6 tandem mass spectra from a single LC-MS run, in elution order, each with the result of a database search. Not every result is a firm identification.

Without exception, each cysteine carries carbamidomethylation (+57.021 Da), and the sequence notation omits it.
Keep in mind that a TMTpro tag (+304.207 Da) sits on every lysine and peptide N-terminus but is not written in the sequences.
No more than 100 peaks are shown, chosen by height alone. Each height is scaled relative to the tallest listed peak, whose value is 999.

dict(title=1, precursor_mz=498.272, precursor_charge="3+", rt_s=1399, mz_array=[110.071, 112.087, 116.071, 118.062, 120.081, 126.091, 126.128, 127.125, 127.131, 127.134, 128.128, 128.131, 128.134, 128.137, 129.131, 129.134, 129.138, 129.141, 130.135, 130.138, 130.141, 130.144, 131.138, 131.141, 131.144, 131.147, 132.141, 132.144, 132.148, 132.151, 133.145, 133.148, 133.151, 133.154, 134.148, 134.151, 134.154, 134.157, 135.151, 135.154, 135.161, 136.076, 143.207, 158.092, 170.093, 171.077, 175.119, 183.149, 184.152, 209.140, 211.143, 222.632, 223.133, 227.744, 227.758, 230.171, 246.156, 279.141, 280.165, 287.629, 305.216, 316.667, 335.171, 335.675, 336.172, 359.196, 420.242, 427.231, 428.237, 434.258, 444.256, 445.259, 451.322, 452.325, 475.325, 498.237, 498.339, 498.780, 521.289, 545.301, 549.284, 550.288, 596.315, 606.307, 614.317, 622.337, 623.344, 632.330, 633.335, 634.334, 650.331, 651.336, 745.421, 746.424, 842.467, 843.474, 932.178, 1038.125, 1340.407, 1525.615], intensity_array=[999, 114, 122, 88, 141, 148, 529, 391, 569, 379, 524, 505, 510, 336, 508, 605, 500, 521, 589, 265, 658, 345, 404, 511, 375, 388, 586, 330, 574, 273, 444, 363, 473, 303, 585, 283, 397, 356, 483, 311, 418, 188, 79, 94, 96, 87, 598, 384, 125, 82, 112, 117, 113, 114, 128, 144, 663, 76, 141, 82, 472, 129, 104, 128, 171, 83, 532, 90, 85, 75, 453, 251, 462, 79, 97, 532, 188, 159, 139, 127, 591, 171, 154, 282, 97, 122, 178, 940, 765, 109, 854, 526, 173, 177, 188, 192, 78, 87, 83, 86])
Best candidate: DETPLSTPTAR selected as M+1
Estimated probability: 0.99
Elemental formula: C57[13C]7H107N15[15N]2O23; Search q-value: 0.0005; Protein match: Dachshund homolog 1 (DACH1, Q9UI36)
Assigned peaks: 112.087 -> R-17 immonium | 126.128 -> tag reporter | 127.125 -> tag reporter | 127.131 -> tag reporter | 127.134 -> tag reporter | 128.128 -> tag reporter | 128.131 -> tag reporter | 128.134 -> tag reporter | 128.137 -> tag reporter | 129.131 -> tag reporter | 129.134 -> tag reporter | 129.138 -> tag reporter | 129.141 -> tag reporter | 130.135 -> tag reporter | 130.138 -> tag reporter | 130.141 -> tag reporter | 130.144 -> tag reporter | 131.138 -> tag reporter | 131.141 -> tag reporter | 131.144 -> tag reporter | 131.147 -> tag reporter | 132.141 -> tag reporter | 132.144 -> tag reporter | 132.148 -> tag reporter | 132.151 -> tag reporter | 133.145 -> tag reporter | 133.148 -> tag reporter | 133.151 -> tag reporter | 133.154 -> tag reporter | 134.148 -> tag reporter | 134.151 -> tag reporter | 134.154 -> tag reporter | 134.157 -> tag reporter | 135.151 -> tag reporter | 135.154 -> tag reporter | 135.161 -> tag reporter | 158.092 -> y1-17 | 175.119 -> y1 | 183.149 -> internal-PL-28 | 184.152 -> internal-PL-28 M+1 | 211.143 -> internal-PL | 222.632 -> y4(2+) | 246.156 -> y2 | 305.216 -> cleaved tag | 316.667 -> y6(2+) | 420.242 -> b1 | 427.231 -> y4-17 | 444.256 -> y4 | 445.259 -> y4 M+1 | 521.289 -> a2 | 545.301 -> y5 | 549.284 -> b2 | 550.288 -> b2 M+1 | 614.317 -> y6-18 | 622.337 -> a3 | 623.344 -> a3 M+1 | 632.330 -> y6 | 633.335 -> y6 M+1 | 634.334 -> y6 M+2 | 650.331 -> b3 | 651.336 -> b3 M+1 | 745.421 -> y7 | 746.424 -> y7 M+1 | 842.467 -> y8 | 843.474 -> y8 M+1

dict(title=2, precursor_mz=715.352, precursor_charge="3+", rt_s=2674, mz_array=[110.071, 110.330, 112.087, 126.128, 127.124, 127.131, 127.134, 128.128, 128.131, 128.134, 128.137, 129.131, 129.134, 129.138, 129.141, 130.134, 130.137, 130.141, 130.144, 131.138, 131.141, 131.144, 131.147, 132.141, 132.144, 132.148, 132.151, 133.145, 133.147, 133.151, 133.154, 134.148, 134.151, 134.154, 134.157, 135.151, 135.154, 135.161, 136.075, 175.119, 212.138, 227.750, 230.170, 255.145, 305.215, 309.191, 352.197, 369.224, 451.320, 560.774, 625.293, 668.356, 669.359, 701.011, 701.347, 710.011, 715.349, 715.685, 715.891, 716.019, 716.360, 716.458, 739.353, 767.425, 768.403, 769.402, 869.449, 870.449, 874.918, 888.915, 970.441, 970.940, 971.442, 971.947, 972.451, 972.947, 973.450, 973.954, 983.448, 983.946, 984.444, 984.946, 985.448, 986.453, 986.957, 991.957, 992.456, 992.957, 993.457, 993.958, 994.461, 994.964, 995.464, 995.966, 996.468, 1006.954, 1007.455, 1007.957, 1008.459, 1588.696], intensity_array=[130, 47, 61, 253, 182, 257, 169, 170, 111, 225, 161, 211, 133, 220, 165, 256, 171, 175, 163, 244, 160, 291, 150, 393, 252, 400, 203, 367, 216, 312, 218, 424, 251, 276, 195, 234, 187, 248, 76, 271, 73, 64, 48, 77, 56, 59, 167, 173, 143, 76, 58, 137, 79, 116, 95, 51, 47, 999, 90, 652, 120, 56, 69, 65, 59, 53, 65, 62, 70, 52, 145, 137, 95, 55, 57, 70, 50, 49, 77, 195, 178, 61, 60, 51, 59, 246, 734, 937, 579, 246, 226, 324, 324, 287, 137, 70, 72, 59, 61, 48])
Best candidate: SFEVEEVETPNSTPPR with a sodium ion in place of a proton (+21.982 Da); the site is not settled
Estimated probability: 0.90
Protein match: Septin-9 (SEPTIN9, Q9UHD8)
Assigned peaks: 112.087 -> R-17 immonium | 126.128 -> tag reporter | 127.124 -> tag reporter | 127.131 -> tag reporter | 127.134 -> tag reporter | 128.128 -> tag reporter | 128.131 -> tag reporter | 128.134 -> tag reporter | 128.137 -> tag reporter | 129.131 -> tag reporter | 129.134 -> tag reporter | 129.138 -> tag reporter | 129.141 -> tag reporter | 130.134 -> tag reporter | 130.137 -> tag reporter | 130.141 -> tag reporter | 130.144 -> tag reporter | 131.138 -> tag reporter | 131.141 -> tag reporter | 131.144 -> tag reporter | 131.147 -> tag reporter | 132.141 -> tag reporter | 132.144 -> tag reporter | 132.148 -> tag reporter | 132.151 -> tag reporter | 133.145 -> tag reporter | 133.147 -> tag reporter | 133.151 -> tag reporter | 133.154 -> tag reporter | 134.148 -> tag reporter | 134.151 -> tag reporter | 134.154 -> tag reporter | 134.157 -> tag reporter | 135.151 -> tag reporter | 135.154 -> tag reporter | 135.161 -> tag reporter | 175.119 -> y1 | 255.145 -> y2-17 | 305.215 -> cleaved tag | 352.197 -> y3-17 | 369.224 -> y3 | 668.356 -> b3 | 669.359 -> b3 M+1 | 715.349 -> precursor(3+) | 767.425 -> b4 | 768.403 -> y7 | 769.402 -> y7 M+1 | 869.449 -> y8 | 870.449 -> y8 M+1 | 1588.696 -> y14-17

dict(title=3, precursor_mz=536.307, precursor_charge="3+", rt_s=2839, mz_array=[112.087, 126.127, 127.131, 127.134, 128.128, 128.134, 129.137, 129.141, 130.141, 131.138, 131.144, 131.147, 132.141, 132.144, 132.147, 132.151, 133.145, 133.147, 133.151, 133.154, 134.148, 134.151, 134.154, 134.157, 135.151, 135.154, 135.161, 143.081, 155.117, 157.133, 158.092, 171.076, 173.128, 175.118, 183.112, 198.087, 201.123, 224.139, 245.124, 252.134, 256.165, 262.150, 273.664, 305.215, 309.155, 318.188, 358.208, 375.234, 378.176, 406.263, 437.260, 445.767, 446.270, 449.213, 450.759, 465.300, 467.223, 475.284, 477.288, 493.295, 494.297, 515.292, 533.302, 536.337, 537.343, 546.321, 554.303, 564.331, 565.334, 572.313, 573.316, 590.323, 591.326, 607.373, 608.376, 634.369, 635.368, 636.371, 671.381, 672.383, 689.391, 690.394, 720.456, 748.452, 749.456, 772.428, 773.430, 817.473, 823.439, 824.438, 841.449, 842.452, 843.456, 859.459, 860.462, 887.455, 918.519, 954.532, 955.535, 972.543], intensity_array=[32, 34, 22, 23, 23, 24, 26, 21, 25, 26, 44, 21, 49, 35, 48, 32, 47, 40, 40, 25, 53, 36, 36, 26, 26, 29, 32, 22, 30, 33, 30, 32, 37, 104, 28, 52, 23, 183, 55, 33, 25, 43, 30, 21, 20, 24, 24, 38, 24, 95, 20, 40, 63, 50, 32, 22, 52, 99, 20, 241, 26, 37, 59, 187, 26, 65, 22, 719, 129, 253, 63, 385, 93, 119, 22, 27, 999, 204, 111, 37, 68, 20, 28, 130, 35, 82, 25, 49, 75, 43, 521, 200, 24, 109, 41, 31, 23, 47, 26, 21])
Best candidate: not identified

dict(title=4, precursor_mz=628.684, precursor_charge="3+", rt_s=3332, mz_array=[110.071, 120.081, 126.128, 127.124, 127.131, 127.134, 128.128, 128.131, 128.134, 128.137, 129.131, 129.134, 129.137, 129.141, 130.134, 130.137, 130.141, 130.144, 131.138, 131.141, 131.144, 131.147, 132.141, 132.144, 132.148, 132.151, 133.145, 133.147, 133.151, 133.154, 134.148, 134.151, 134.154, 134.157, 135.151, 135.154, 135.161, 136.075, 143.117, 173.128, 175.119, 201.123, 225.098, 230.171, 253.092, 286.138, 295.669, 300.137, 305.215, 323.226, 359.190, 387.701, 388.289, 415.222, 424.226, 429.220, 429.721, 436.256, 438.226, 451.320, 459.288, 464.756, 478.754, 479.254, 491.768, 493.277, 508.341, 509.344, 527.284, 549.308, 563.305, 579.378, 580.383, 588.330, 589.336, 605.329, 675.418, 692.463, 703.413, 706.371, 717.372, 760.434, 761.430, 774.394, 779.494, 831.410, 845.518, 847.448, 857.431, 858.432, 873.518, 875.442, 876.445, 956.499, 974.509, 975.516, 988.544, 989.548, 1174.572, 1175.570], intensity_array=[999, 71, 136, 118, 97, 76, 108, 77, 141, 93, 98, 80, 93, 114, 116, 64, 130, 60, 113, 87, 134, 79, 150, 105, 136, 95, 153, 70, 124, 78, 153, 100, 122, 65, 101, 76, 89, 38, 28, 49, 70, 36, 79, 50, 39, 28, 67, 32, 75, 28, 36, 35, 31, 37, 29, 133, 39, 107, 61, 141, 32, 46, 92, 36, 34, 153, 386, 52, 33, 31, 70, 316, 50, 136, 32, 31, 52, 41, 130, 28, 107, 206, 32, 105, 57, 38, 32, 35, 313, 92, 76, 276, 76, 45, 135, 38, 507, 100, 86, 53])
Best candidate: PGEEGTVMSLAGK
Estimated probability: 0.99
Elemental formula: C69[13C]14H140N16[15N]4O26S; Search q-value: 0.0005; Protein match: Mitochondrial import receptor subunit TOM40 homolog (TOMM40, O96008)
Assigned peaks: 126.128 -> tag reporter | 127.124 -> tag reporter | 127.131 -> tag reporter | 127.134 -> tag reporter | 128.128 -> tag reporter | 128.131 -> tag reporter | 128.134 -> tag reporter | 128.137 -> tag reporter | 129.131 -> tag reporter | 129.134 -> tag reporter | 129.137 -> tag reporter | 129.141 -> tag reporter | 130.134 -> tag reporter | 130.137 -> tag reporter | 130.141 -> tag reporter | 130.144 -> tag reporter | 131.138 -> tag reporter | 131.141 -> tag reporter | 131.144 -> tag reporter | 131.147 -> tag reporter | 132.141 -> tag reporter | 132.144 -> tag reporter | 132.148 -> tag reporter | 132.151 -> tag reporter | 133.145 -> tag reporter | 133.147 -> tag reporter | 133.151 -> tag reporter | 133.154 -> tag reporter | 134.148 -> tag reporter | 134.151 -> tag reporter | 134.154 -> tag reporter | 134.157 -> tag reporter | 135.151 -> tag reporter | 135.154 -> tag reporter | 135.161 -> tag reporter | 305.215 -> cleaved tag | 451.320 -> y1 | 459.288 -> b2 | 508.341 -> y2 | 509.344 -> y2 M+1 | 579.378 -> y3 | 580.383 -> y3 M+1 | 588.330 -> b3 | 589.336 -> b3 M+1 | 692.463 -> y4 | 717.372 -> b4 | 774.394 -> b5 | 779.494 -> y5 | 847.448 -> a6 | 857.431 -> b6-18 | 858.432 -> b6-18 M+1 | 875.442 -> b6 | 876.445 -> b6 M+1 | 956.499 -> b7-18 | 974.509 -> b7 | 975.516 -> b7 M+1 | 1174.572 -> b9-18 | 1175.570 -> b9-18 M+1

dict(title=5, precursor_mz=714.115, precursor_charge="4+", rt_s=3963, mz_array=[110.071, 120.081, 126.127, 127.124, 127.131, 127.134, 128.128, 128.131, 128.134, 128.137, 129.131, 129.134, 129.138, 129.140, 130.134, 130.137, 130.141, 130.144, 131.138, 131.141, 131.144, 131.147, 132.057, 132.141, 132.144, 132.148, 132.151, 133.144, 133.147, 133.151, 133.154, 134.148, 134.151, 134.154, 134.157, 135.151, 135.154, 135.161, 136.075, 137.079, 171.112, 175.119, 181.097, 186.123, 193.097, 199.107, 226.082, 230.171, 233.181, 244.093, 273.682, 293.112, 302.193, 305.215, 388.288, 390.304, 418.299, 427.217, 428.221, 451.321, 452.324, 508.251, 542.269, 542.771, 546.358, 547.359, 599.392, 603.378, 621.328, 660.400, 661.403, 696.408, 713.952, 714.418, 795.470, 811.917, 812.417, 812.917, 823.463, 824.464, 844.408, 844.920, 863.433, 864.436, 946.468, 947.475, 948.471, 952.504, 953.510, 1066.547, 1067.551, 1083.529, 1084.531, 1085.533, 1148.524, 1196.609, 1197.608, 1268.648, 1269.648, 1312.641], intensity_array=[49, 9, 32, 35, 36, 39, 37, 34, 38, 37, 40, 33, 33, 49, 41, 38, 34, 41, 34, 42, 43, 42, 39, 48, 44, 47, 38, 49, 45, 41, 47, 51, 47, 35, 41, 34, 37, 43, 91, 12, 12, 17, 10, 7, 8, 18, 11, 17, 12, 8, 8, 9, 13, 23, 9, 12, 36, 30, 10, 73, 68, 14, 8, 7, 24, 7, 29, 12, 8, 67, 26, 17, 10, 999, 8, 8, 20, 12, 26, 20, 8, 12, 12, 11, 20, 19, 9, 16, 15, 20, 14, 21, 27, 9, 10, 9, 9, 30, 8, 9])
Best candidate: IQGGYENVPTIDIHM(ox)NQIGFER selected as M+2
Estimated probability: 0.99
Elemental formula: C119[13C]7H196N32[15N]2O39S; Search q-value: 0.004; Protein match: Procollagen-lysine,2-oxoglutarate 5-dioxygenase 1 (PLOD1, Q02809)
Assigned peaks: 110.071 -> H immonium | 120.081 -> F immonium | 126.127 -> tag reporter | 127.124 -> tag reporter | 127.131 -> tag reporter | 127.134 -> tag reporter | 128.128 -> tag reporter | 128.131 -> tag reporter | 128.134 -> tag reporter | 128.137 -> tag reporter | 129.131 -> tag reporter | 129.134 -> tag reporter | 129.138 -> tag reporter | 129.140 -> tag reporter | 130.134 -> tag reporter | 130.137 -> tag reporter | 130.141 -> tag reporter | 130.144 -> tag reporter | 131.138 -> tag reporter | 131.141 -> tag reporter | 131.144 -> tag reporter | 131.147 -> tag reporter | 132.141 -> tag reporter | 132.144 -> tag reporter | 132.148 -> tag reporter | 132.151 -> tag reporter | 133.144 -> tag reporter | 133.147 -> tag reporter | 133.151 -> tag reporter | 133.154 -> tag reporter | 134.148 -> tag reporter | 134.151 -> tag reporter | 134.154 -> tag reporter | 134.157 -> tag reporter | 135.151 -> tag reporter | 135.154 -> tag reporter | 135.161 -> tag reporter | 136.075 -> Y immonium | 137.079 -> Y immonium M+1 | 175.119 -> y1 | 305.215 -> cleaved tag | 390.304 -> a1 | 418.299 -> b1 | 427.217 -> internal-PTID | 428.221 -> internal-PTID M+1 | 508.251 -> y4 | 546.358 -> b2 | 547.359 -> b2 M+1 | 603.378 -> b3 | 621.328 -> y5 | 660.400 -> b4 | 661.403 -> b4 M+1 | 795.470 -> a5 | 823.463 -> b5 | 824.464 -> b5 M+1 | 863.433 -> y7 | 864.436 -> y7 M+1 | 946.468 -> y8-64 | 947.475 -> y8-64 M+1 | 948.471 -> y8-64 M+2 | 952.504 -> b6 | 953.510 -> b6 M+1 | 1066.547 -> b7 | 1067.551 -> b7 M+1 | 1083.529 -> y9-64 | 1084.531 -> y9-64 M+1 | 1085.533 -> y9-64 M+2 | 1196.609 -> y10-64 | 1197.608 -> y10-64 M+1

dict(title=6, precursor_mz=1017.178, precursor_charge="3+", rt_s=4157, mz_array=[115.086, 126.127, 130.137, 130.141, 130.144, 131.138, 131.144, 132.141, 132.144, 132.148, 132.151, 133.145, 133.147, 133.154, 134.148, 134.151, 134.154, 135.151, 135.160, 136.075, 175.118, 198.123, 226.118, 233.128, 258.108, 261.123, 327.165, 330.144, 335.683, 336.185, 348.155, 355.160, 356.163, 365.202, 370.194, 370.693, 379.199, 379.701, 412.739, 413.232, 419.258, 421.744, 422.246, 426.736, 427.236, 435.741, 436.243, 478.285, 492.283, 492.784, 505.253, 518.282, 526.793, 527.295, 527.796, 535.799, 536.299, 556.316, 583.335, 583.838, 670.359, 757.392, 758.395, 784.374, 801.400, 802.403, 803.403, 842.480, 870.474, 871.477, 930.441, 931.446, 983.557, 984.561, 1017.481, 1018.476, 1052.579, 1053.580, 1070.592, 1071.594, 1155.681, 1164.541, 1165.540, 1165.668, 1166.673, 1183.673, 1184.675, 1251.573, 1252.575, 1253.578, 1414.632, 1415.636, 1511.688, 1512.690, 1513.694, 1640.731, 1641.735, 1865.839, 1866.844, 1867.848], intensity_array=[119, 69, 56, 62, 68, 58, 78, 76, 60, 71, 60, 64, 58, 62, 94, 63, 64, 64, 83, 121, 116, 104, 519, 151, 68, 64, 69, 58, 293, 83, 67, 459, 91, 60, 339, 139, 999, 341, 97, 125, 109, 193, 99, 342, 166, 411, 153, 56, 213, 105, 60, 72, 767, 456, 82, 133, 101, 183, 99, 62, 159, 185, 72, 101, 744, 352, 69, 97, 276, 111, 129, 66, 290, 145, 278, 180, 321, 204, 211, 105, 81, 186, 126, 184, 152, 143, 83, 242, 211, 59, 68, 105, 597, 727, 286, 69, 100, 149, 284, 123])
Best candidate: NHNSLLSLPQEPYSFSEPAQQAMR selected as M+1
Estimated probability: 0.99
Elemental formula: C127[13C]7H207N35[15N]2O42S; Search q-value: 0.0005; Protein match: Lysosomal alpha-glucosidase (GAA, P10253)
Assigned peaks: 126.127 -> tag reporter | 130.137 -> tag reporter | 130.141 -> tag reporter | 130.144 -> tag reporter | 131.138 -> tag reporter | 131.144 -> tag reporter | 132.141 -> tag reporter | 132.144 -> tag reporter | 132.148 -> tag reporter | 132.151 -> tag reporter | 133.145 -> tag reporter | 133.147 -> tag reporter | 133.154 -> tag reporter | 134.148 -> tag reporter | 134.151 -> tag reporter | 134.154 -> tag reporter | 135.151 -> tag reporter | 135.160 -> tag reporter | 136.075 -> Y immonium | 175.118 -> y1 | 198.123 -> internal-PQ-28 | 226.118 -> internal-PQ | 233.128 -> internal-PY-28 | 258.108 -> internal-QE | 261.123 -> internal-PY | 327.165 -> b3-17(2+) | 330.144 -> internal-PYS-18 | 335.683 -> b3(2+) | 336.185 -> b3(2+) M+1 | 348.155 -> internal-PYS | 355.160 -> internal-PQE | 356.163 -> internal-PQE M+1 | 370.194 -> b4-18(2+) | 370.693 -> b4-18(2+) M+1 | 379.199 -> b4(2+) | 379.701 -> b4(2+) M+1 | 419.258 -> b1 | 426.736 -> b5-18(2+) | 427.236 -> b5-18(2+) M+1 | 435.741 -> b5(2+) | 436.243 -> b5(2+) M+1 | 492.283 -> b6(2+) | 492.784 -> b6(2+) M+1 | 505.253 -> y4 | 526.793 -> b7-18(2+) | 527.295 -> b7-18(2+) M+1 | 527.796 -> b7-18(2+) M+2 | 535.799 -> b7(2+) | 536.299 -> b7(2+) M+1 | 556.316 -> b2 | 583.335 -> b8-18(2+) | 583.838 -> b8-18(2+) M+1 | 670.359 -> b3 | 757.392 -> b4 | 758.395 -> b4 M+1 | 784.374 -> y7-17 | 801.400 -> y7 | 802.403 -> y7 M+1 | 803.403 -> y7 M+2 | 842.480 -> a5 | 870.474 -> b5 | 871.477 -> b5 M+1 | 930.441 -> y8 | 931.446 -> y8 M+1 | 983.557 -> b6 | 984.561 -> b6 M+1 | 1052.579 -> b7-18 | 1053.580 -> b7-18 M+1 | 1070.592 -> b7 | 1071.594 -> b7 M+1 | 1155.681 -> a8 | 1164.541 -> y10 | 1165.540 -> y10 M+1 | 1165.668 -> b8-18 | 1166.673 -> b8-18 M+1 | 1183.673 -> b8 | 1184.675 -> b8 M+1 | 1251.573 -> y11 | 1252.575 -> y11 M+1 | 1253.578 -> y11 M+2 | 1414.632 -> y12 | 1415.636 -> y12 M+1 | 1511.688 -> y13 | 1512.690 -> y13 M+1 | 1513.694 -> y13 M+2 | 1640.731 -> y14 | 1641.735 -> y14 M+1 | 1865.839 -> y16 | 1866.844 -> y16 M+1 | 1867.848 -> y16 M+2

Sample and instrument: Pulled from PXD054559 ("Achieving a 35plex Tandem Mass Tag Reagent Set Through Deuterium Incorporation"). The sample comes from Homo sapiens. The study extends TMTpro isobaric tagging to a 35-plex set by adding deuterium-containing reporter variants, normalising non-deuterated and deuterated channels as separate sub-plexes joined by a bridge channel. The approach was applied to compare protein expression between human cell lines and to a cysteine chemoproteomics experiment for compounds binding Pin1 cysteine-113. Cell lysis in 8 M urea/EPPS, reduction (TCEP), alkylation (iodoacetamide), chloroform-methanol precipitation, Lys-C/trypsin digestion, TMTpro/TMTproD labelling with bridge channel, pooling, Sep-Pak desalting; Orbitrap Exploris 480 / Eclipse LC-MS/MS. Sample details: material: cells. The proteins were cleaved with trypsin. Ion dissociation was performed by HCD.